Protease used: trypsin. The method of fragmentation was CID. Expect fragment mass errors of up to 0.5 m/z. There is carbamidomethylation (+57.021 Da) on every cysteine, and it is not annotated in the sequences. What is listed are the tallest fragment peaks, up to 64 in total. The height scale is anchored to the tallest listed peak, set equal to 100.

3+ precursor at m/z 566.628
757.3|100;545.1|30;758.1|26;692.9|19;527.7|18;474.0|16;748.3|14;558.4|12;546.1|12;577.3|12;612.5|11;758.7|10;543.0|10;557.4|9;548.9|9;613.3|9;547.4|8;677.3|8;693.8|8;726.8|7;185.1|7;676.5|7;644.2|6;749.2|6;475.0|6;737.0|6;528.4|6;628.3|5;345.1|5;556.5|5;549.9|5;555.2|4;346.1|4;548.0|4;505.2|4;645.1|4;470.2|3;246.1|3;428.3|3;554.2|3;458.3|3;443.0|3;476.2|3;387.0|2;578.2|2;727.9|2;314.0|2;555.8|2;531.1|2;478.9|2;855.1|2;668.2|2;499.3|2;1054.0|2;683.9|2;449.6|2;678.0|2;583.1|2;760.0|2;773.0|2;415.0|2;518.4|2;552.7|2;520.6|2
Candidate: ALEEKPQEEVAEVAR
Est. probability: 0.99
Mods: none
Formula: C72H120N20O27
Share of listed intensity explained: 60%
Precursor neutral mass: 1696.862 Da
Marked peaks: b2 at 185.1; y2 at 246.1; b3 at 314.0; y3 at 345.1; y7++ at 387.0; y4 at 474.0; y4 isotope at 475.0; b9++ at 527.7; y14+++ at 543.0; y5 at 545.1; y5 isotope at 546.1; b5-NH3 at 554.2; b10++ at 577.3; b11++ at 612.5; y11++ at 628.3; y6 at 644.2; b6 at 668.2; b12++ at 677.3; y12++ at 692.9; b13++ at 726.8; y13-H2O++ at 748.3; y13++ at 757.3